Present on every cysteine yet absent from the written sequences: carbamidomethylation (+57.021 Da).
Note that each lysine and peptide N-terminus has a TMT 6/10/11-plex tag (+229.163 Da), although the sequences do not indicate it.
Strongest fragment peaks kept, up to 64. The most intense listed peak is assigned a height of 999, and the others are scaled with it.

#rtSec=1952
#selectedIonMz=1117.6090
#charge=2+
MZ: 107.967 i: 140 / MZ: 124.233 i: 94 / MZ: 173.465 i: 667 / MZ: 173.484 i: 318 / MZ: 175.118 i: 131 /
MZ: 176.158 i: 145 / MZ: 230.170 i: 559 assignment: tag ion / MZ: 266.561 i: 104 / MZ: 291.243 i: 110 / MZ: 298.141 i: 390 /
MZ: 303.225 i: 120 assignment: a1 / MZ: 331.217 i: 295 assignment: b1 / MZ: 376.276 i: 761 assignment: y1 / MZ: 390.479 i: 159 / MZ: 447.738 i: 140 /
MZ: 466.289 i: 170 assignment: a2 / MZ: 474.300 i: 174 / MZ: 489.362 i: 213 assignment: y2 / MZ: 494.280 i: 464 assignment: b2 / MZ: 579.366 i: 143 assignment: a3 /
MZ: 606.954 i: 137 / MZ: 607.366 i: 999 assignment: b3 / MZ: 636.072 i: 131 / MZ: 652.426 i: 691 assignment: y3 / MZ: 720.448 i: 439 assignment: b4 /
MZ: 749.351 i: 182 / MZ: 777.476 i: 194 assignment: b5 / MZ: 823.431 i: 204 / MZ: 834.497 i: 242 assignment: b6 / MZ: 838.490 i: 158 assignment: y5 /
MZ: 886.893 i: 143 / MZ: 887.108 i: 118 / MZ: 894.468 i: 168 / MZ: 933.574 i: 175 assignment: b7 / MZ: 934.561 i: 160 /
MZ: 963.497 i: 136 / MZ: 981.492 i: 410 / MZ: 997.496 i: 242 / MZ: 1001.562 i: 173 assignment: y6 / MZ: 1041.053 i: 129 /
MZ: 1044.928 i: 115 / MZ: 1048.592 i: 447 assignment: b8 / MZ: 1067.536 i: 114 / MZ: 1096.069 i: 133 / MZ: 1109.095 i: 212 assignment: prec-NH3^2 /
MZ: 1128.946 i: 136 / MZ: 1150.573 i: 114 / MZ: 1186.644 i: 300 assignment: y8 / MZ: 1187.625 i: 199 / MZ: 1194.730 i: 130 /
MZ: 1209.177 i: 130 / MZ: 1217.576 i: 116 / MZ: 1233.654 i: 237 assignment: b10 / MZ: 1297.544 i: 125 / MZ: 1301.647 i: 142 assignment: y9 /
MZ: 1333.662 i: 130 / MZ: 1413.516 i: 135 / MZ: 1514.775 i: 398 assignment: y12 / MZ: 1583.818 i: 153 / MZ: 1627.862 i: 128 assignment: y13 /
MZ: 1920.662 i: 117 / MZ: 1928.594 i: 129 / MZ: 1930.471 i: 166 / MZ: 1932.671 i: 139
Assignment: TYLIGGVDANYADYIK
ID confidence: secure, 99%
Runners-up: none
Mods: only the fixed ones; Formula: C98[13C]8H162N20[15N]2O30; Mass error: -0.1 ppm; Explained intensity: 52%; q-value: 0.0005; Protein match: FAS1 domain-containing protein (CHLRE_09g394200v5, A0A2K3DDA0); Measured neutral mass: 2233.203 Da; Order not shown by the fragments: A9-N10, A12-D13

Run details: The sample originates from Chlamydomonas reinhardtii. Conditions of this sample: material: extracellular vesicles from culture medium. Protein cleavage by trypsin. MS instrument: Orbitrap Fusion | fragmentation: HCD.